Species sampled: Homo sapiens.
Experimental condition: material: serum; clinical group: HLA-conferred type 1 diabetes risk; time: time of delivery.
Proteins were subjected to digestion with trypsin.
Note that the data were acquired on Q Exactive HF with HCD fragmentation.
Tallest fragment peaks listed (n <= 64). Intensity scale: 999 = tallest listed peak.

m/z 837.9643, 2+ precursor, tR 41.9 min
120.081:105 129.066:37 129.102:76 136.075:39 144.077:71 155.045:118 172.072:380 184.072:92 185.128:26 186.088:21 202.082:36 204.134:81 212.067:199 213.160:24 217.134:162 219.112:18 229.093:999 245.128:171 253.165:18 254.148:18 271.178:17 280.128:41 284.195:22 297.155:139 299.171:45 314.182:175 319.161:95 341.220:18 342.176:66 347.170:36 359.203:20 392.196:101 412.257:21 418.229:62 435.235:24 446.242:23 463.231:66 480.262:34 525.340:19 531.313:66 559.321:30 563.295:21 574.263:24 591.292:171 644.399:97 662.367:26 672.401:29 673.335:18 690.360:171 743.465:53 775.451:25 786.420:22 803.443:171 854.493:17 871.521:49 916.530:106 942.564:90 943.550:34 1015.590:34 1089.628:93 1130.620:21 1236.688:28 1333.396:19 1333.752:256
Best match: [Carbamyl]-QGIPFFAQVLLVDGK, probability 90%
Chemical formula: C79H123N19O21
Share of listed intensity explained: 76%
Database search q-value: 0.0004
Order not fixed by the main ion series: G14-K15
Ions assigned:
b2	229.093
b1	172.072
y12	1333.752
b2-NH3	212.067
a3	314.182
PFFAQV internal	690.360
PF internal	245.128
PFFAQ internal	591.292
PF-CO internal	217.134
immonium F	120.081
PFF internal	392.196
y6	644.399
y3	319.161
y10	1089.628
y9	942.564
y2	204.134
y1-H2O	129.102
a1	144.077
y5	531.313
b3	342.176
PFFA internal	463.231
y4	418.229
y7	743.465
y8	871.521
AQV internal	299.171
FAQ internal	347.170
y11	1236.688
VL internal	213.160
FAQV internal	446.242
AQVL internal	412.257
FA internal	219.112
QVL internal	341.220
y8-NH3	854.493